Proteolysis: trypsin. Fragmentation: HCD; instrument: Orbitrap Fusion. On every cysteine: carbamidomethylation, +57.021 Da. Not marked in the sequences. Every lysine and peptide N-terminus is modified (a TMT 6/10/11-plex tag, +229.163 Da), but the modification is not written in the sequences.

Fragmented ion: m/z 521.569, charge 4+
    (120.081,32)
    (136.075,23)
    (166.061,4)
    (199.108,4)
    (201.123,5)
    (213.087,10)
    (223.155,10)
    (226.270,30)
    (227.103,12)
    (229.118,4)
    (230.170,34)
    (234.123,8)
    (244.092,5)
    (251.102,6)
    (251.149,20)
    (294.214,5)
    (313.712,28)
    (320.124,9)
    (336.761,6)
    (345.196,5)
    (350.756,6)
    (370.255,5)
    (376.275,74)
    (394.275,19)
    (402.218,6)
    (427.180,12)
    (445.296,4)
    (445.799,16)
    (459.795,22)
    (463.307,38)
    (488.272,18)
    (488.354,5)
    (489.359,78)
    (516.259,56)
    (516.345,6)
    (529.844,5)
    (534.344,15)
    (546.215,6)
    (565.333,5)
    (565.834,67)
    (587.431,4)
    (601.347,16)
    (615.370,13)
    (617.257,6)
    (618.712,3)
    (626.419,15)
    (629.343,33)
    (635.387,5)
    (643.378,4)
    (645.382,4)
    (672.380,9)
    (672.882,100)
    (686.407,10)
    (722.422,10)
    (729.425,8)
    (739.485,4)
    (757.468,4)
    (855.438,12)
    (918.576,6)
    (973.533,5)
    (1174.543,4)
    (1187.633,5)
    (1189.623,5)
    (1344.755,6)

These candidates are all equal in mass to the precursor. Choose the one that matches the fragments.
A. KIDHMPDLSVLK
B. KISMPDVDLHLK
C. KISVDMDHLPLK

The answer is B, KISMPDVDLHLK. Count of matched b and y ions: 5 for A, 16 for B and 6 for C.

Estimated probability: 99%
Interpreted peaks: 201.123: int. IS, 213.087: int. PD, 223.155: int. LH-CO, 229.118: int. DL, 230.170: tag ion, 251.149: int. LH, 294.214: b1++, 313.712: y3++, 350.756: b2++, 370.255: y4++, 376.275: y1+, 394.275: b3++, 427.180: int. PDVD, 459.795: b4++, 489.359: y2+, 565.834: b6++, 587.431: b1+, 615.370: b7++, 626.419: y3+, 672.882: b8++, 729.425: b9++, 918.576: b4+, 1344.755: b8+